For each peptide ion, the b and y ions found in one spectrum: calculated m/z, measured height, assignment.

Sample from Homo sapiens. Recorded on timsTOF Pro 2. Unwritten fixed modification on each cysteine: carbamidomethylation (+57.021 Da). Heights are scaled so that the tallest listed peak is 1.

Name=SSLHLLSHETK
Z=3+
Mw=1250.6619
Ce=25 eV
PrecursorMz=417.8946
        m/z  norm. int.  assignment
-----------------------------------
    189.105       0.470      y(3)^2
    257.635       0.451      y(4)^2
    377.203       0.242        y(3)
    425.214       0.563        b(4)
    482.764       0.488      y(8)^2
    502.762       0.591      b(9)^2
    514.262       0.260        y(4)
    538.298       0.321        b(5)
    539.306       0.558      y(9)^2
    553.285       0.442     b(10)^2
    582.822       0.530     y(10)^2
    601.294       1.000        y(5)
    651.382       0.219        b(6)
    714.378       0.516        y(6)
    738.414       0.437        b(7)
    827.462       0.591        y(7)

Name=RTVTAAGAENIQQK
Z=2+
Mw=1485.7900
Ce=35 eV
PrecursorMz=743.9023
        m/z  norm. int.  assignment
-----------------------------------
    403.230       1.000        y(3)
    529.309       0.883        b(5)
    600.346       0.675        b(6)
    630.357       0.683        y(5)
    657.368       0.600        b(7)
    759.400       0.475        y(6)
    857.448       0.717        b(9)
    971.490       0.875       b(10)
   1084.575       0.408       b(11)
   1212.633       0.742       b(12)
   1340.692       0.408       b(13)

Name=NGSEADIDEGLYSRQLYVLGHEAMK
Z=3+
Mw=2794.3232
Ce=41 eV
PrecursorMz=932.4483
        m/z  norm. int.  assignment
-----------------------------------
    259.104       0.230        b(3)
    349.190       0.337        y(3)
    388.146       0.200        b(4)
    442.737       0.717      y(8)^2
    459.183       0.263        b(5)
    478.233       0.230        y(4)
    574.210       0.220        b(6)
    580.810       0.517     y(10)^2
    615.292       0.270        y(5)
    672.313       0.273        y(6)
    687.294       0.247        b(7)
    766.406       0.403     y(13)^2
    785.397       0.227        y(7)
    802.321       0.203        b(8)
    818.366       0.307     b(15)^2
    847.938       0.523     y(14)^2
    884.466       0.170        y(8)
    931.364       0.307        b(9)
    932.991       0.533     y(16)^2
    997.512       0.477     y(17)^2
   1005.974       0.190     b(18)^2
   1047.529       0.343        y(9)
   1055.025       0.477     y(18)^2
   1062.516       0.357     b(19)^2
   1101.469       0.203       b(11)
   1111.567       0.237     y(19)^2
   1169.081       1.000     y(20)^2
   1204.599       0.387     y(21)^2
   1269.121       0.070     y(22)^2
   1288.672       0.140       y(11)
   1312.637       0.240     y(23)^2

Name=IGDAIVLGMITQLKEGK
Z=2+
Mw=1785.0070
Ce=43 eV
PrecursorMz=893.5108
        m/z  norm. int.  assignment
-----------------------------------
    357.177       0.952        b(4)
    461.272       1.000        y(4)
    470.261       0.798        b(5)
    569.329       0.661        b(6)
    574.356       0.444        y(5)
    682.413       0.839        b(7)
    803.462       1.000        y(7)
    870.475       0.484        b(9)
    916.546       0.814        y(8)
   1047.587       0.573        y(9)
   1104.608       0.903       y(10)
   1212.666       0.323       b(12)
   1217.692       0.605       y(11)
   1316.761       0.686       y(12)
   1429.845       0.669       y(13)

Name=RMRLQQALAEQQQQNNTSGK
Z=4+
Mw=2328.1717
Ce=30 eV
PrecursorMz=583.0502
        m/z  norm. int.  assignment
-----------------------------------
    392.214       0.360        y(4)
    444.250       0.197        b(3)
    506.257       0.351        y(5)
    534.808       0.469      b(9)^2
    599.330       1.000     b(10)^2
    620.300       0.303        y(6)
    663.359       0.579     b(11)^2
    748.358       0.224        y(7)
    855.447       0.588     b(14)^2
    876.417       0.509        y(8)
    886.930       0.346     y(16)^2
   1004.476       0.136        y(9)

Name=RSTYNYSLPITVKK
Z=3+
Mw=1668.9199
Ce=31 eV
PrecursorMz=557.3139
        m/z  norm. int.  assignment
-----------------------------------
    275.208       0.307        y(2)
    343.234       0.413      y(6)^2
    345.188       0.282        b(3)
    374.276       0.287        y(3)
    436.698       0.413      b(7)^2
    443.292       0.147      y(8)^2
    475.324       0.276        y(4)
    508.251       0.194        b(4)
    588.408       0.212        y(5)
    598.309       0.158     b(10)^2
    622.294       0.326        b(5)
    663.377       0.093     y(11)^2
    685.461       1.000        y(6)
    698.367       0.147     b(12)^2
    757.417       0.315     y(13)^2
    762.414       0.155     b(13)^2
    785.358       0.258        b(6)
    798.545       0.266        y(7)
    872.390       0.295        b(7)
    885.577       0.227        y(8)
    985.474       0.207        b(8)
   1048.640       0.209        y(9)